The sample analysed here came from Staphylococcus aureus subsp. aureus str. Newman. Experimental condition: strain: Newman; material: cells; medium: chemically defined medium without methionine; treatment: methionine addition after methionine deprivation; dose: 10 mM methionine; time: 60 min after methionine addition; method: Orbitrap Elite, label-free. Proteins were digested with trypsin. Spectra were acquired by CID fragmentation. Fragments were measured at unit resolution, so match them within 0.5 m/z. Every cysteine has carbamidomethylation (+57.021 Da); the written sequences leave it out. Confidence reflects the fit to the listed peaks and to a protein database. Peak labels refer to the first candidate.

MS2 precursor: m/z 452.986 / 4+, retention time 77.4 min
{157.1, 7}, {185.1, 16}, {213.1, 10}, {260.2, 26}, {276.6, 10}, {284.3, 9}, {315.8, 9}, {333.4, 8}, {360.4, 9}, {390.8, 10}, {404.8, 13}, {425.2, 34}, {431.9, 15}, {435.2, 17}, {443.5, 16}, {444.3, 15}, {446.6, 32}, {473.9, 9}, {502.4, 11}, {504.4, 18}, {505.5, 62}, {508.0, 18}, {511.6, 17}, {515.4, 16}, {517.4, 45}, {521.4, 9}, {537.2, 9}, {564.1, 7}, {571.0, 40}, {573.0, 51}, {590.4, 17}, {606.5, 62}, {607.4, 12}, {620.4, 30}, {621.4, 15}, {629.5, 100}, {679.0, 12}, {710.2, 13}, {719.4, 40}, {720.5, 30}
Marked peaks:
ion	m/z
y2 +LK	260.2
y4 +LE	502.4
y9²⁺	515.4
y10²⁺ +D	573.0
y11²⁺ +I	629.5
y12²⁺ +V	679.0
b5²⁺	276.6
b6²⁺ +I	333.4
b7²⁺ +D	390.8
b9²⁺ +NL	504.4
b11²⁺ +GD	590.4
b14³⁺ +KLE	517.4
y10-H2O²⁺	564.1
b4-H2O	435.2
Best match: M(ox)AD(-h2o)HVIDNLGDKLELK (prob. 70%); MAD(-h2o)H(ox)VIDNLGDKLELK (prob. 10%); other (prob. 20%)
Positional isomers that this scan does not fully resolve.
Precursor neutral mass: 1807.915 Da